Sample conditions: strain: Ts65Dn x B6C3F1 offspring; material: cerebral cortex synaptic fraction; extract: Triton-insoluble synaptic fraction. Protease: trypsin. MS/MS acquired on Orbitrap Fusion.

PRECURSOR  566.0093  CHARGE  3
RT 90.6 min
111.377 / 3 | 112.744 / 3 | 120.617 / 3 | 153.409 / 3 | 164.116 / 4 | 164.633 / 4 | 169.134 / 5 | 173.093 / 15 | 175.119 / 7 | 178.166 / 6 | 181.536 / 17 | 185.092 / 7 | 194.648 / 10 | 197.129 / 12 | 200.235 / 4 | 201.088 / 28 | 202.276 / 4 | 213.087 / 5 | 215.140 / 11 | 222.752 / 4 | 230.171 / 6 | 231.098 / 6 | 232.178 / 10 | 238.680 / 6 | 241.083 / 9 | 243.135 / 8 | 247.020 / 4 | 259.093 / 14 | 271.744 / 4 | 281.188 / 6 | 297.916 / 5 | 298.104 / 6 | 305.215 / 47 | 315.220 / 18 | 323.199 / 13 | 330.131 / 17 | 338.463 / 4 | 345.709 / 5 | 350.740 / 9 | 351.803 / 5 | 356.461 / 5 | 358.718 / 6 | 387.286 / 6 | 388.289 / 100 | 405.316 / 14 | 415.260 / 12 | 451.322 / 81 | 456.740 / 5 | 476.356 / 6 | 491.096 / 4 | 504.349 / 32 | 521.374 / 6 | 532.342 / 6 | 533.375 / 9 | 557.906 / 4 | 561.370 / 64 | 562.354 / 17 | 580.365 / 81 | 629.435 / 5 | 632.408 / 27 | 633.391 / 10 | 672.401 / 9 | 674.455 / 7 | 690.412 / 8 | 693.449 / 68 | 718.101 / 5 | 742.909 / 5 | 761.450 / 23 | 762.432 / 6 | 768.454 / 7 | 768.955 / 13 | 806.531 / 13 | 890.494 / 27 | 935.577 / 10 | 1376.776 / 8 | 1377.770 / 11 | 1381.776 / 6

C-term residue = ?
Lysine, i.e. K.

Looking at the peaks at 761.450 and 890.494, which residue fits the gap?
Delta = 129.044; match: glutamate (E) (residue mass 129.043).

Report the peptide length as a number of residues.
A total of 10 residues.

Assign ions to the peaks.
281.188: b3²⁺
305.215: tag ion
330.131: int. AEE
451.322: y1
533.375: a3
561.370: b3
562.354: y2-H2O
580.365: y2
632.408: b4
633.391: int. K(tmtpro)AE
693.449: y3
761.450: b5
762.432: int. K(tmtpro)AEE
806.531: y4
890.494: b6
935.577: y5

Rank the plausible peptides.
GAK(tmtpro)AEEILEK(tmtpro) (high, 99%)

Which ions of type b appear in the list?
b3, b4, b5 and b6.

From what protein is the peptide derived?
Large ribosomal subunit protein uL5 (Rpl11, Q9CXW4), residues 76 to 85.

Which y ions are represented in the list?
y1, y2, y3, y4 and y5.